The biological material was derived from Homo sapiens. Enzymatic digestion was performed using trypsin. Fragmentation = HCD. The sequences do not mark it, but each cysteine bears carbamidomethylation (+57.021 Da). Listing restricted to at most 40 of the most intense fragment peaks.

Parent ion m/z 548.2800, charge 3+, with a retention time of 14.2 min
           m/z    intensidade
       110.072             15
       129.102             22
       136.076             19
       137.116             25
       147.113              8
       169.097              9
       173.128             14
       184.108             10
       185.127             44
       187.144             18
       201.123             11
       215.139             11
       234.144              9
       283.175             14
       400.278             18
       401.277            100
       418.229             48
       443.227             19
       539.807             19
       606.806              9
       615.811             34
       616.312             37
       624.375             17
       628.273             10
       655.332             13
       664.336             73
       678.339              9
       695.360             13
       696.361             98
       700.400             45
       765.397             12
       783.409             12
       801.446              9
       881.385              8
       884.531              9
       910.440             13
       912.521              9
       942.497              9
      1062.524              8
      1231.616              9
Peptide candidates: {"LSNPPATCTPGKPSSK at M+1": 0.90}
PTMs: only the fixed ones; Elemental formula: C69H116N20O24S; Theoretical neutral mass: 1640.8192 Da; Cleavages seen: 9 of 15; Source protein: Transmembrane anterior posterior transformation protein 1 homolog (TAPT1, Q6NXT6); Position in protein: 467-482; Taxon: Homo sapiens; Order not shown by the fragments: L1-S2, P5-A6, T7-C8, P10-K12, P13-S14
Matched peaks:
y1-H2O 129.102
y1 147.113
a2 173.128
b2 201.123
y2 234.144
int PGK 283.175
y4 418.229
y13+++ 443.227
y12-H2O++ 606.806
y12++ 615.811
y12++ isotope 616.312
int PPATCT 628.273
y13-H2O++ 655.332
y13++ 664.336
y7 700.400
y8 801.446
y10 1062.524